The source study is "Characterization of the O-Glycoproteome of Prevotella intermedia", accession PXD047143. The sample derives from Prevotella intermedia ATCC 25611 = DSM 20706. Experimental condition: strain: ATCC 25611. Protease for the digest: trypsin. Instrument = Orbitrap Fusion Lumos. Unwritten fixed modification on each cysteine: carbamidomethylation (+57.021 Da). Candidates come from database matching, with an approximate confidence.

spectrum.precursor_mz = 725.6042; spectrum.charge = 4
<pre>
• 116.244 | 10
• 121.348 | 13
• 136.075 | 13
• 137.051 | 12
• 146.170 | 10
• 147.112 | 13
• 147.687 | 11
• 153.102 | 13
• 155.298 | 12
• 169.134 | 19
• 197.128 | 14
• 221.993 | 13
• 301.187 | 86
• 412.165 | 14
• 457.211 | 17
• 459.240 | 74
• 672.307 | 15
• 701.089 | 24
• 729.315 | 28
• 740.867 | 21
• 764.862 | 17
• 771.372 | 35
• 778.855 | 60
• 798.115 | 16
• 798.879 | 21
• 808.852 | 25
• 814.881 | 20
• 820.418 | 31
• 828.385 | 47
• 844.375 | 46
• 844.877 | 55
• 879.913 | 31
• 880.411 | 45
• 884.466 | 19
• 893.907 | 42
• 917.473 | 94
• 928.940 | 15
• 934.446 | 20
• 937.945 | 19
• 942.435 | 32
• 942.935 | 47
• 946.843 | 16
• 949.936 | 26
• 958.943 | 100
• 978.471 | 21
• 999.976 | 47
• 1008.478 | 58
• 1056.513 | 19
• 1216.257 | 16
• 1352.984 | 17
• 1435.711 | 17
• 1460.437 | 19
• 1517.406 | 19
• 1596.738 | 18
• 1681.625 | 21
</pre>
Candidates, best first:
- VPMDINTIVGTYDVVMPVPGAVYEPGK plus a calcium ion in place of two protons (+37.947 Da), site not determined	40%
Precursor neutral mass: 2898.388 Da
Fragment assignments: y1+ (147.112), y3+ (301.187), y8+ (820.418), y9+ (917.473), y9++ (459.240), y16++ (879.913), y18++ (958.943), y19++ (1008.478), b2+ (197.128), b7+ (771.372), y18-H2O++ (949.936), y20-NH3++ (1056.513), a2+ (169.134), internal PMDI (457.211), internal PMDINT (672.307), imm(Y) (136.075), y16++ 13C (880.411)